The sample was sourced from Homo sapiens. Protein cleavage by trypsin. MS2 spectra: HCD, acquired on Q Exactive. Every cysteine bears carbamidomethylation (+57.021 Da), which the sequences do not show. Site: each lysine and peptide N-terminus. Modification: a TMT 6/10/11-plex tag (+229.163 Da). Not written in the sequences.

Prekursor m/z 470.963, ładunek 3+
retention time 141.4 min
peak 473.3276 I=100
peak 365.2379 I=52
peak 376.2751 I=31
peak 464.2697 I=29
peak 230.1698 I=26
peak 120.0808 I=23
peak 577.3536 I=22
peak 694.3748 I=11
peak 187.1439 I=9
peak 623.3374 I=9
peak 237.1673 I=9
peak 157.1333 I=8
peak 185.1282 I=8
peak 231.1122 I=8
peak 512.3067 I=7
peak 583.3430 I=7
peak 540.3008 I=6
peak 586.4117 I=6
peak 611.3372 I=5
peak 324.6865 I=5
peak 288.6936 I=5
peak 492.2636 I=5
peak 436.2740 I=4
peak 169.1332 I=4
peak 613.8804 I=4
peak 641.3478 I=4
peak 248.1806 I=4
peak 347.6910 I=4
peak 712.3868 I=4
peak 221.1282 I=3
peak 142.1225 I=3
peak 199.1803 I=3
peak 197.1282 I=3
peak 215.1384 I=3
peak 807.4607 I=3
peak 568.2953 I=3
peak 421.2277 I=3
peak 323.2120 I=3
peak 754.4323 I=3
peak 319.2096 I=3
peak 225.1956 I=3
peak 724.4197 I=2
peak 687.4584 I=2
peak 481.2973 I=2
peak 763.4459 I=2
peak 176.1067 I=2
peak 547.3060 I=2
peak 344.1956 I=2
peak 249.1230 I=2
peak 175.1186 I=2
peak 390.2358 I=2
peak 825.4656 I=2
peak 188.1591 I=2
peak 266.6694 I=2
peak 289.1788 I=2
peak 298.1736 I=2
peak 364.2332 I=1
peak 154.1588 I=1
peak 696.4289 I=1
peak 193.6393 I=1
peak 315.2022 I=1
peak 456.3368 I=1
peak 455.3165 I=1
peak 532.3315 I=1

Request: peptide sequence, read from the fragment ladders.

In neutral form, the 3+ precursor at m/z 470.963 has a mass of 1409.867 Da.

In the y series, reading runs from the C-terminus and begins at water plus a proton (19.018):
y1 376.2751: +357.2573 = K(+229.16)
y2 473.3276: +97.0525 = P
y3 586.4117: +113.0841 = L/I
y4 687.4584: +101.0467 = T
What is left from the last y ion to MH+: 723.42 = a gap (residues unknown)

b-ion ladder, read starting at the N-terminus, from a single proton (1.007):
b(n) 577.3536: +576.3463 = a gap (residues unknown)
b(n) 724.4197: +147.0661 = F
b(n) 825.4656: +101.0459 = T
The whole peptide (MH+ - H2O) lies 567.40 above the last b ion, matching a gap (residues unknown)

Together the steps give [576.3463]FTLPK, with each open stretch written as its mass. L = Leu or Ile.

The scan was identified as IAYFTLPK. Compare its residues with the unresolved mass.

(tmt)-IAY weighs 576.347, for the gap of 576.3463.
Calculated mass 1409.869 Da; observed 1409.867 Da.

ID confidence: high
Ion assignments:
mz,ion
120.0808,imm. F
187.1439,int. TL-CO
197.1282,int. TL-H2O
215.1384,int. TL
221.1282,int. FT-CO
230.1698,whole tag
231.1122,int. FT-H2O
237.1673,y2^2
249.1230,int. FT
376.2751,y1
455.3165,y2-H2O
473.3276,y2
577.3536,b3
586.4117,y3
687.4584,y4
696.4289,a4
724.4197,b4
807.4607,b5-H2O
825.4656,b5